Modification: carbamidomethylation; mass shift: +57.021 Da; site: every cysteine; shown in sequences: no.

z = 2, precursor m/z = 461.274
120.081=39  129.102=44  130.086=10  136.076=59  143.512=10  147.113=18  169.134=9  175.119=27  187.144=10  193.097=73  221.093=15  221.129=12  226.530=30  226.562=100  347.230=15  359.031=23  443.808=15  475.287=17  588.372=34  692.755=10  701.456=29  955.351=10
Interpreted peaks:
* 147.113 = y1 +K
* 347.230 = y3 +TV
* 475.287 = y4 +Q
* 588.372 = y5 +L
* 701.456 = y6 +L
* 221.093 = b2 +GY
* 129.102 = y1-H2O
* 130.086 = y1-NH3
* 193.097 = a2
* 136.076 = immonium Y
Call: GYLLQTVK
Match confidence: almost certain
Lower-ranked matches: none
Explained intensity: 52%; Cleavages seen: 5 of 7; Residues whose order the peaks leave open: G1-Y2, T6-V7

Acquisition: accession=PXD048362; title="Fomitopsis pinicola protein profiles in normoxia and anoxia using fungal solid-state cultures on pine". Material from Fomitopsis pinicola was analysed. Digestion enzyme: trypsin. Acquired on Orbitrap Exploris 480.